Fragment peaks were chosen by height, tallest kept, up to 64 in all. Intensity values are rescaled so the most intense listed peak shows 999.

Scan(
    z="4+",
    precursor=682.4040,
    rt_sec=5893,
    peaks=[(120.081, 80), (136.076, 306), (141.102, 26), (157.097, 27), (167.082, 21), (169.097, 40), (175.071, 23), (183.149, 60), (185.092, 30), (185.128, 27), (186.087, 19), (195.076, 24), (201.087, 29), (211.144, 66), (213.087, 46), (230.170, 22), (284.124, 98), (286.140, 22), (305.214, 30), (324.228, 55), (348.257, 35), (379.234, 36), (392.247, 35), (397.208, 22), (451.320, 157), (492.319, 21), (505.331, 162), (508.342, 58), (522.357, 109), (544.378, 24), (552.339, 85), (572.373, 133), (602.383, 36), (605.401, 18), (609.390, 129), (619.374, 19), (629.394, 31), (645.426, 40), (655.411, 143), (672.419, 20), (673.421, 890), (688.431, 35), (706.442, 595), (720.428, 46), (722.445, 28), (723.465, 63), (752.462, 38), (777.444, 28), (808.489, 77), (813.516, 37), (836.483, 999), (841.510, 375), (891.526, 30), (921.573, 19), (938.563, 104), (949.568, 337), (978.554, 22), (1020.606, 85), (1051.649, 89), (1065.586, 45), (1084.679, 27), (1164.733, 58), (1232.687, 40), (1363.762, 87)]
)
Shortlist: {"(+304.21)-GPLTPAPLLLDLGVSSGQPSAK(+304.21)": "99%"}
Molecular formula: C111[13C]14H210N26[15N]4O36
Precursor mass error: -0.2 ppm
Backbone bonds with an ion: 13 of 21
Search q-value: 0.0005
Taxon: Rattus norvegicus
Assignments:
m/z 141.102: int(PA-CO)
m/z 157.097: int(GV)
m/z 167.082: int(PS-H2O)
m/z 169.097: int(PA)
m/z 175.071: int(SS)
m/z 183.149: int(PL-CO)
m/z 185.092: int(PS)
m/z 186.087: int(GQ)
m/z 211.144: int(PL)
m/z 286.140: int(DLG)
m/z 305.214: cleaved tag
m/z 324.228: int(PLL)
m/z 379.234: int(PAPL)
m/z 451.320: y1
m/z 492.319: int(PAPLL)
m/z 505.331: y2-NH3
m/z 522.357: y2
m/z 544.378: a3
m/z 552.339: int(PLLLD)
m/z 572.373: b3
m/z 605.401: int(PAPLLL)
m/z 609.390: y3
m/z 645.426: a4
m/z 655.411: b4-H2O
m/z 673.421: b4
m/z 688.431: y4-H2O
m/z 706.442: y4
m/z 752.462: b5-H2O
m/z 813.516: a6
m/z 841.510: b6
m/z 891.526: y6
m/z 938.563: b7
m/z 978.554: y7
m/z 1051.649: b8
m/z 1065.586: y8
m/z 1164.733: b9

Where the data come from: Organism of origin: Rattus norvegicus. Sample details: material: hippocampus; time: aged (70 weeks old at start); tmt mix: ethanol gavage and water gavage rats; fraction: 5. The enzyme used for digestion was trypsin. Data acquired on Q Exactive HF.